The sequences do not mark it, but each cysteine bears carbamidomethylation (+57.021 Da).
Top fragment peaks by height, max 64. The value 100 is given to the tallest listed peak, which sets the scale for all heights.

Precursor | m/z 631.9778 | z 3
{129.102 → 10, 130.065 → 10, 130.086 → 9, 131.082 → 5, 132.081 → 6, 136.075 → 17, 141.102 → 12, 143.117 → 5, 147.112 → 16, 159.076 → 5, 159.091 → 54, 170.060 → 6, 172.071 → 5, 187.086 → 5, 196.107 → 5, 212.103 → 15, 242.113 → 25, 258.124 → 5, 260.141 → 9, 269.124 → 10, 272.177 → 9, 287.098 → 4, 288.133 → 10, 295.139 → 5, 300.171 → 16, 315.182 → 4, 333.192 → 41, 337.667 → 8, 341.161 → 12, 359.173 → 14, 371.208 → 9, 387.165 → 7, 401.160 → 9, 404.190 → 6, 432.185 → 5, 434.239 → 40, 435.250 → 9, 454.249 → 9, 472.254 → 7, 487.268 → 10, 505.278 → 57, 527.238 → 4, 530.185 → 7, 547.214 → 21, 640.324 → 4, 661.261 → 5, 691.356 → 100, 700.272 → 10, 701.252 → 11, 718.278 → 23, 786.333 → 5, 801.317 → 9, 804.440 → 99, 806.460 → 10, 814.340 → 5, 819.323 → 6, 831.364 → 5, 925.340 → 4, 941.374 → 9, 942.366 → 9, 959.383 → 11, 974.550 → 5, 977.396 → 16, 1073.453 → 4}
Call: ASTPNGYDNGIIWATWK (99%)
Modifications: none
Mass error: +3.1 ppm
Protein match: Fibrinogen gamma chain (FGG, P02679)
Species: Homo sapiens
Precursor neutral mass: 1892.912 Da
Order not shown by the fragments: A1-S2, T3-N9
Fragment ions: y1-H2O+ 129.102 | y1-NH3+ 130.086 | a2+ 131.082 | imm Y 136.075 | y1+ 147.112 | b2+ 159.076 | imm W 159.091 | int. NG 172.071 | int. PN 212.103 | b3-H2O+ 242.113 | int. WA 258.124 | int. TW-CO 260.141 | int. PNG 269.124 | int. IW-CO 272.177 | int. DNG 287.098 | int. TW 288.133 | int. IW 300.171 | y2-H2O+ 315.182 | y2+ 333.192 | y5-NH3++ 337.667 | int. WAT-H2O 341.161 | int. WAT 359.173 | int. IWA 371.208 | int. PNGY 432.185 | y3+ 434.239 | int. IWAT 472.254 | y4-H2O+ 487.268 | y4+ 505.278 | int. PNGYD 547.214 | int. PNGYDN 661.261 | y5+ 691.356 | y6+ 804.440 | b10-H2O+ 959.383 | y8+ 974.550 | b10+ 977.396 | b11-NH3+ 1073.453

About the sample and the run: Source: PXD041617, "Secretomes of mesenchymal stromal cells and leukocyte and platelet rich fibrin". The biological source of the sample is Homo sapiens. Cleaved with trypsin. Instrument: LTQ Orbitrap Elite (fragmentation by HCD).